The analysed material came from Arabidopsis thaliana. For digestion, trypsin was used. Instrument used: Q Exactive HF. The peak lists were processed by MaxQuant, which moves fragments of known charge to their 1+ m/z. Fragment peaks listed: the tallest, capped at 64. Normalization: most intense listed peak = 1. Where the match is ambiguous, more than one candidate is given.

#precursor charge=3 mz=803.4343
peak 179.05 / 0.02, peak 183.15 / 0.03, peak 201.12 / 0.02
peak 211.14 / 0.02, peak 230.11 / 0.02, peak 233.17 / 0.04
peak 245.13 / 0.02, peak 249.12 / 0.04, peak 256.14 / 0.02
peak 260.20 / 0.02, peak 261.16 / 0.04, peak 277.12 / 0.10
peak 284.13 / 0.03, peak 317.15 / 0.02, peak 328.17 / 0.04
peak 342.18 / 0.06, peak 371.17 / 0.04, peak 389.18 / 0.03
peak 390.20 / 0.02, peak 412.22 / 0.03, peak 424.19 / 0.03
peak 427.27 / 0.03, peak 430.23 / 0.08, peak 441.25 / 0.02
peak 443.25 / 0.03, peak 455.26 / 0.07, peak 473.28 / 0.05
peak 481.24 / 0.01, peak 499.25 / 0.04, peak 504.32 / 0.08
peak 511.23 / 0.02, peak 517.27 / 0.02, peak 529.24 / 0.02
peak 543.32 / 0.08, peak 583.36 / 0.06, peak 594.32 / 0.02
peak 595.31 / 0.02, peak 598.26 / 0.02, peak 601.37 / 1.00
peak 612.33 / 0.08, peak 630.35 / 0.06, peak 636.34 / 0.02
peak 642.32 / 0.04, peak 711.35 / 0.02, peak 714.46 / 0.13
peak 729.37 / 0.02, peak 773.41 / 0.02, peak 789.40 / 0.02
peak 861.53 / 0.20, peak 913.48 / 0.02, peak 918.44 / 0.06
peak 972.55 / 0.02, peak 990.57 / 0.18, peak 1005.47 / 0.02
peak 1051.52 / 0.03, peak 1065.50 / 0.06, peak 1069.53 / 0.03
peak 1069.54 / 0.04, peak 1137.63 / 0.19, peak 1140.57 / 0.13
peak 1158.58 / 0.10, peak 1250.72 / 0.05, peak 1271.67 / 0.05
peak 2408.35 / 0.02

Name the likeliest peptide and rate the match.
ISTQLSPWSSALFEFLPPFIK
Confidence: 0.99
Not ruled out: n/a

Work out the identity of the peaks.
internal LP-CO	183.15
b2	201.12
internal LP	211.14
internal TQ	230.11
internal LF-CO	233.17
internal PF	245.13
internal FE-CO	249.12
y2	260.20
internal LF	261.16
internal FE	277.12
internal STQ	317.15
internal PPF	342.18
internal SPW	371.17
internal LFE	390.20
b4-H2O	412.22
internal FEF	424.19
b4	430.23
internal FLPP	455.26
y4	504.32
internal PWSSA	529.24
b5	543.32
y5	601.37
b6-H2O	612.33
b6	630.35
y6	714.46
y7	861.53
b8	913.48
y8-H2O	972.55
y8	990.57
b10-H2O	1069.53
y9	1137.63
b11-H2O	1140.57
b11	1158.58
y10	1250.72
b12	1271.67

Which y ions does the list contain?
y2, y4, y5, y6, y7, y8, y9 and y10.